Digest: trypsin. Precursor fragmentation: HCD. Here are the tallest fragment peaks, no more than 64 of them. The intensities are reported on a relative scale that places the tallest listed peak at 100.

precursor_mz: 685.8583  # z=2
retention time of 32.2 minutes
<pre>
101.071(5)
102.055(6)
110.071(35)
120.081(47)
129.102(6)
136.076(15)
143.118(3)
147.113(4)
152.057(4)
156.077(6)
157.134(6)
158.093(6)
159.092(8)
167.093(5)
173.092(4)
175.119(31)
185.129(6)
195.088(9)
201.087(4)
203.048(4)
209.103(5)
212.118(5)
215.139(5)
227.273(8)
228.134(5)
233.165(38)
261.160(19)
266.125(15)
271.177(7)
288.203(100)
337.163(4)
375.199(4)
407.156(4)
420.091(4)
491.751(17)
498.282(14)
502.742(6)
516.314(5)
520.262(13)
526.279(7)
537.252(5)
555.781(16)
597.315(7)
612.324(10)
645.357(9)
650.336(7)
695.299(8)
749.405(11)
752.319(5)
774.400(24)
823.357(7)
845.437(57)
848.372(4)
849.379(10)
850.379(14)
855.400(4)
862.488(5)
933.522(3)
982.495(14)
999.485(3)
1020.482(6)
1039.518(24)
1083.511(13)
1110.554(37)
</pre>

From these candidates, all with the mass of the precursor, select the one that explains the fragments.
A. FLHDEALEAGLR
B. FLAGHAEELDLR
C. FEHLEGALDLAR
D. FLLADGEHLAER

B, peptide FLAGHAEELDLR.

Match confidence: 99%
Fragment ions: Imm-E (102.06); Imm-H (110.07); Imm-F (120.08); internal LA-CO (157.13); y_1-NH3+ (158.09); internal GH-CO (167.09); internal AE-CO (173.09); y_1+ (175.12); internal LA (185.13); internal GH (195.09); internal AE (201.09); internal HA (209.10); a_2+ (233.17); b_2+ (261.16); internal AGH (266.13); y_2-NH3+ (271.18); y_2+ (288.20); internal AGHA (337.16); y_8++ (491.75); a_5+ (498.28); y_4+ (516.31); y_9++ (520.26); b_5+ (526.28); y_10++ (555.78); b_6+ (597.32); y_11++ (612.32); y_5+ (645.36); y_6+ (774.40); y_7+ (845.44); b_8+ (855.40); y_8+ (982.50); y_9+ (1039.52); b_10+ (1083.51); y_10+ (1110.55)